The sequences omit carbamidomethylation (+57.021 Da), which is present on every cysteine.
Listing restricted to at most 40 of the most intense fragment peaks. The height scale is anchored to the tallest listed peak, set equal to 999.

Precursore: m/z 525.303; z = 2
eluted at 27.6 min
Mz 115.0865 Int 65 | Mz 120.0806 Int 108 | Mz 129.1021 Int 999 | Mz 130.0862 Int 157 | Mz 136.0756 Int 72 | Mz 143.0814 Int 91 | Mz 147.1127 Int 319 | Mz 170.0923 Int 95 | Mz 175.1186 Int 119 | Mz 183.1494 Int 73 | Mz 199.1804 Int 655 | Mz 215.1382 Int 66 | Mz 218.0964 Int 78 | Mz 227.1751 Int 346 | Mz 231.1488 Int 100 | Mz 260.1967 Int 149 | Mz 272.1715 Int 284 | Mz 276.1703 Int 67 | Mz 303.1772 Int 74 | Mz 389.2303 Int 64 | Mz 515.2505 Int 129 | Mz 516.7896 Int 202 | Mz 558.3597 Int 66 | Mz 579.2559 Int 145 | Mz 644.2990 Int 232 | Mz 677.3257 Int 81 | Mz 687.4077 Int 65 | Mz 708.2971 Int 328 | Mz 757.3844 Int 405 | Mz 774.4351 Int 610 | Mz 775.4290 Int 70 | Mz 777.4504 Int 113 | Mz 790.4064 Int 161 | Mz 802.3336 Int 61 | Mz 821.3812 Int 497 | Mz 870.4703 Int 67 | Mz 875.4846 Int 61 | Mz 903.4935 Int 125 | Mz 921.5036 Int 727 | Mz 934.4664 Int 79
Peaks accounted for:
y1 +K: 147.1127
y2 +L: 260.1967
y5 +QGL: 558.3597
y6 +E: 687.4077
y7 +S: 774.4351
y8 +F: 921.5036
b2 +KF: 276.1703
b6: 677.3257
b7 +L: 790.4064
b8 +L: 903.4935
y1-H2O: 129.1021
y1-NH3: 130.0862
p-NH3²⁺: 516.7896
immonium F: 120.0806
Top hit: KFSEQGLLK (prob. 99%)
Elemental formula: C48H80N12O14
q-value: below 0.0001
Source protein: Receptor-type tyrosine-protein phosphatase zeta (Ptprz1, B9EKR1)
Species: Mus musculus
Further peaks fit a co-eluting peptide: LLIEM[Oxidation]EQR [z=2] - y1 175.1186, b2 227.1751, y2 303.1772, y4 579.2559, y5 708.2971, y6 821.3812, y7 934.4664

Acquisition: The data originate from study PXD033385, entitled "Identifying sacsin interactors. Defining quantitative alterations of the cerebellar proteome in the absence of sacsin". The study's record names Homo sapiens and Mus musculus. Conditions of this sample: strain: C57BL/6; material: cerebellum; genotype: wild type; extract: whole tissue lysate (8 M urea); method: Orbitrap Exploris 480. The protease here was trypsin. Note that fragmentation was by HCD.